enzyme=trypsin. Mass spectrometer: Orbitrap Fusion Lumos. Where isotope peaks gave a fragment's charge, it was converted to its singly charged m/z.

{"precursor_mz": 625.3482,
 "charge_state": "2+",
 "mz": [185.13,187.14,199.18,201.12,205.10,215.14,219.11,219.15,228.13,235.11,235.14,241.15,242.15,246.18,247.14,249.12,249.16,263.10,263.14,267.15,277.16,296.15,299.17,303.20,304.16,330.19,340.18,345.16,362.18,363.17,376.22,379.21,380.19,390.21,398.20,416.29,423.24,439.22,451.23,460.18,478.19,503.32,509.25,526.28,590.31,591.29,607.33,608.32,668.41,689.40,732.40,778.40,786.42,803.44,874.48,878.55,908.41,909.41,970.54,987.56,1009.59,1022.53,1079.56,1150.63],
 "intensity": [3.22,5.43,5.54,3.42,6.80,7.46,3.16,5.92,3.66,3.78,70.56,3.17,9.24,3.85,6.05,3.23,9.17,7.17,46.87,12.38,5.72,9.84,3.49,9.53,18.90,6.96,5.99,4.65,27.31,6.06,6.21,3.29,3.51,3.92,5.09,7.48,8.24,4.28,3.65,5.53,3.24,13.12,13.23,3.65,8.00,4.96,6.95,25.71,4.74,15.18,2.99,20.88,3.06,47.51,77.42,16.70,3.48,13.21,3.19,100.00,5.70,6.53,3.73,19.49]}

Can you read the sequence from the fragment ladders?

The precursor m/z of 625.3482 at charge 2+ translates to a neutral mass of 1248.682 Da.

The y series is read from the C-terminus and starts from water plus a proton (19.018):
y2 246.18: +227.16 = a gap (could be K + V, in either order)
y3 303.20: +57.02 = G
y4 416.29: +113.09 = L/I
y5 503.32: +87.03 = S
y6 689.40: +186.08 = W
y7 803.44: +114.04 = N
y8 874.48: +71.04 = A
y9 987.56: +113.08 = L/I
y10 1150.63: +163.07 = Y
From the final y ion to the full peptide (MH+): 99.06 = V

With a proton (1.007) as the starting point, the b ladder from the N-terminus reads:
b2 263.14: +262.13 = a gap (could be V + Y, in either order)
b3 376.22: +113.08 = L/I

Putting the steps together: VYLANWSLG<gap 227.16>. This is not a full sequence. Leu and Ile weigh the same, so both are written L.

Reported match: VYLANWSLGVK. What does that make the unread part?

227.16 = VK (calculated 227.163)
The peptide's calculated mass is 1248.687 Da.

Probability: 0.99
Identified fragments:
m/z 185.13: int(LA)
m/z 201.12: int(SL)
m/z 235.14: a2
m/z 246.18: y2
m/z 249.16: int(YL-CO)
m/z 263.14: b2
m/z 277.16: int(YL)
m/z 299.17: int(LAN)
m/z 303.20: y3
m/z 376.22: b3
m/z 416.29: y4
m/z 503.32: y5
m/z 689.40: y6
m/z 786.42: y7-NH3
m/z 803.44: y7
m/z 874.48: y8
m/z 970.54: y9-NH3
m/z 987.56: y9
m/z 1150.63: y10